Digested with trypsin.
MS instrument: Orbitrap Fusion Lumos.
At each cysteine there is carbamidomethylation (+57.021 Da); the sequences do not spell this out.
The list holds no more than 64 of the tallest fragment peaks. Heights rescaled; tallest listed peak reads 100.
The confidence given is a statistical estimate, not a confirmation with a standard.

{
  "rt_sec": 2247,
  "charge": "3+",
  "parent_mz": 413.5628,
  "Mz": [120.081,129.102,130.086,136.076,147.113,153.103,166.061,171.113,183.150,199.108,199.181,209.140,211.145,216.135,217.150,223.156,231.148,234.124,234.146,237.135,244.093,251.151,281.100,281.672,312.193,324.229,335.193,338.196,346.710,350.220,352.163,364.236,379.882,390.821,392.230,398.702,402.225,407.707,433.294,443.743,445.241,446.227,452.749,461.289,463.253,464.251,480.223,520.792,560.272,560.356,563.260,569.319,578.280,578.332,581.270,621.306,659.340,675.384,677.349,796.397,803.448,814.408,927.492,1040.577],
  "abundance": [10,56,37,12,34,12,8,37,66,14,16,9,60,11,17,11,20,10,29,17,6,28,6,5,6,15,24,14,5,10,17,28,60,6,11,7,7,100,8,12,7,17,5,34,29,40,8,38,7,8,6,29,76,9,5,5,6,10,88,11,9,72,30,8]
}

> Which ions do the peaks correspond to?
* 129.10 = y1-18
* 130.09 = y1-17
* 147.11 = y1
* 171.11 = a2
* 183.15 = internal PL-28
* 199.11 = b2
* 209.14 = internal HV-28
* 211.15 = internal PL
* 216.14 = y2-18
* 223.16 = internal LH-28
* 234.15 = y2
* 237.14 = internal HV
* 244.09 = internal DQ
* 251.15 = internal LH
* 281.67 = b5^2
* 312.19 = b3
* 324.23 = internal PLL
* 335.19 = y3
* 350.22 = internal LHV
* 352.16 = internal HVD
* 364.24 = internal LLH
* 379.88 = y10^3
* 398.70 = y7-18^2
* 407.71 = y7^2
* 443.74 = b8-18^2
* 445.24 = y4-18
* 446.23 = y4-17
* 452.75 = b8^2
* 461.29 = internal PLLH
* 463.25 = y4
* 464.25 = y8^2
* 480.22 = internal HVDQ
* 520.79 = y9^2
* 560.27 = y5-18
* 560.36 = internal PLLHV
* 569.32 = y10^2
* 578.28 = y5
* 659.34 = y6-18
* 675.38 = internal PLLHVD
* 677.35 = y6
* 796.40 = y7-18
* 814.41 = y7
* 927.49 = y8
* 1040.58 = y9

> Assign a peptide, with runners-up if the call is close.
- TPLLHVDQTSK (prob. 0.99)